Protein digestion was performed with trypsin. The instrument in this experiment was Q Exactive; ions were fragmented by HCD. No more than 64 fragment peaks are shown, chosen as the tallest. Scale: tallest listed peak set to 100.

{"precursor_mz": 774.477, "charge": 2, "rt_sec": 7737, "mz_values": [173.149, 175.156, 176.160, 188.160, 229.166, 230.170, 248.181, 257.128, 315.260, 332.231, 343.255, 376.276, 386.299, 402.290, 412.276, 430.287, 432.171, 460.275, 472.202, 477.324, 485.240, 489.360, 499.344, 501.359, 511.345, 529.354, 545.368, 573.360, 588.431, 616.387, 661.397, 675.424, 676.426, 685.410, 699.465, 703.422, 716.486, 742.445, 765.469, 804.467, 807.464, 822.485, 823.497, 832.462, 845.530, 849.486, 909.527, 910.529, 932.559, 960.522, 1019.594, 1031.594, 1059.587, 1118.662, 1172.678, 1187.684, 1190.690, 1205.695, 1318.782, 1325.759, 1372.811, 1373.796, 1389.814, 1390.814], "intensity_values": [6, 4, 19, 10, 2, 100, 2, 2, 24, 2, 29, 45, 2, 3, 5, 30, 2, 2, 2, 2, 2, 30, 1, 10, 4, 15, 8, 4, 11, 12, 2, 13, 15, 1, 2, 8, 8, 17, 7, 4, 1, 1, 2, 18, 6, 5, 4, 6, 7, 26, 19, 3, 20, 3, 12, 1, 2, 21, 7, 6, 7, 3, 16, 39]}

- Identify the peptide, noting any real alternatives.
  [TMT6plex]-ISVSSEQVLK[TMT6plex] (99%)

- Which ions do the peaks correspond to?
  230.17 -> whole tag, 376.28 -> y1, 489.36 -> y2, 430.29 -> b2, 343.26 -> b1, 960.52 -> b7, 315.26 -> a1, 1205.70 -> y9, 1059.59 -> b8, 1019.59 -> y7, 832.46 -> b6, 529.35 -> b3, 675.42 -> a5, 616.39 -> b4, 1172.68 -> b9, 588.43 -> y3, 501.36 -> a3, 703.42 -> b5, 716.49 -> y4, 765.47 -> precursor-H2O++, 932.56 -> y6, 845.53 -> y5, 412.28 -> b2-H2O, 511.35 -> b3-H2O, 804.47 -> a6, 1118.66 -> y8, 402.29 -> a2, 1031.59 -> a8, 699.47 -> y4-NH3, 432.17 -> internal SSEQ, 1187.68 -> y9-H2O, 685.41 -> b5-H2O

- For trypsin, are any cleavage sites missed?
  No missed sites.

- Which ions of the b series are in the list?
  b1, b2, b3, b4, b5, b6, b7, b8 and b9.

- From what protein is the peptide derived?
  Carbonic anhydrase 2 (CA2, P00918), residues 215 to 224.

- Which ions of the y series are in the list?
  y1, y2, y3, y4, y5, y6, y7, y8 and y9.